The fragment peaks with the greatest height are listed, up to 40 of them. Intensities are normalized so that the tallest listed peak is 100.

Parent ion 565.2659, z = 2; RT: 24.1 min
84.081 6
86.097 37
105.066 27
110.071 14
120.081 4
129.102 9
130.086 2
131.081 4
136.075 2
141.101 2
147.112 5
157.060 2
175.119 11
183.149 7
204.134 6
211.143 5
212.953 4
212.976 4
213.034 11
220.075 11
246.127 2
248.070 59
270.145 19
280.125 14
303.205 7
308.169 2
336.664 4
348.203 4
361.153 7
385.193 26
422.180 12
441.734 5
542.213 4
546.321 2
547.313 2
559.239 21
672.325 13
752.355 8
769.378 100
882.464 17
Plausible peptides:
#1 SC(+57.02)LPLHSC(+57.02)R	very strong, 99%
Calculated monoisotopic mass: 1128.5168 Da | Mass error: +0.4 ppm | Matched intensity: 76% | Bonds covered: 6 of 8 | From protein: Dynamin N-terminal domain-containing protein (DPMN_169964, A0A9D4DVC2) | Protein positions: 28-36 | Species: Dreissena polymorpha | Neutral mass: 1128.517 Da | Residues whose order the peaks leave open: S1-C2, S7-C8
Ions assigned:
mz,ion
86.097,imm. L/I
110.071,imm. H
175.119,y1
183.149,int. LP-CO
211.143,int. LP
220.075,a2
248.070,b2
280.125,y4++
336.664,y5++
348.203,int. PLH
361.153,b3
385.193,y6++
422.180,y3
441.734,y7++
542.213,y4-NH3
559.239,y4
672.325,y5
752.355,y6-NH3
769.378,y6
882.464,y7

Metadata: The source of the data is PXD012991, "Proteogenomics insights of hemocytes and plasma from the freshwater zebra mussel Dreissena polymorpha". The biological material was derived from Dreissena polymorpha. Cleaved with trypsin. Instrument | Q Exactive.